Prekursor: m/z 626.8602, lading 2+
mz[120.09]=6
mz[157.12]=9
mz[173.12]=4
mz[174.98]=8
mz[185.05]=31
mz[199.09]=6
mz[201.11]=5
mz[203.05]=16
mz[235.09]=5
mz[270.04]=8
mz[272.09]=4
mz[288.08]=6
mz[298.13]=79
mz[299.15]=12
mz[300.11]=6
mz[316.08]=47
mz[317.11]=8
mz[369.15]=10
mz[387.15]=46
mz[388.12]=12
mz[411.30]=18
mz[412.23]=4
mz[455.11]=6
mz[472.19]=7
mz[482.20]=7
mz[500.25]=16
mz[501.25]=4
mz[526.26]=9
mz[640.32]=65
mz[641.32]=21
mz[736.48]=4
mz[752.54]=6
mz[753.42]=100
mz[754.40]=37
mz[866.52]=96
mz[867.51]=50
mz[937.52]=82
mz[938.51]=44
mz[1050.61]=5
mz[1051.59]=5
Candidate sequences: {"DSLALINDLLR(+10.01)": "high, 99%"}
Chemical formula: C48[13C]6H95N11[15N]4O18; Calculated mass: 1251.7062 Da; Mass error: -0.3 ppm; Bond coverage: 9 of 10; Source protein: 26S proteasome regulatory subunit RPN6 (RPN6, Q12377); Organism: Saccharomyces cerevisiae; Stretches of unproven order: D1-S2
Peak annotations:
* 753.42 = y6
* 866.52 = y7
* 937.52 = y8
* 298.13 = y2
* 640.32 = y5
* 867.51 = y7 iso1
* 316.08 = b3
* 387.15 = b4
* 938.51 = y8 iso1
* 754.40 = y6 iso1
* 185.05 = y1
* 641.32 = y5 iso1
* 411.30 = y3
* 203.05 = b2
* 500.25 = b5
* 388.12 = b4 iso1
* 369.15 = b4-H2O
* 526.26 = y4
* 174.98 = a2
* 482.20 = b5-H2O
* 472.19 = a5
* 288.08 = a3
* 501.25 = b5 iso1
* 412.23 = y3 iso1
* 736.48 = y6-NH3

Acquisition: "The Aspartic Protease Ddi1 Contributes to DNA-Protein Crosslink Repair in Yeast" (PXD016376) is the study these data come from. Sample from Saccharomyces cerevisiae. Conditions of this sample: material: chromatin fraction. The proteins were cleaved with trypsin. Instrument and fragmentation method: Orbitrap Fusion, HCD. Fragment masses are of low resolution, good to about 0.5 m/z.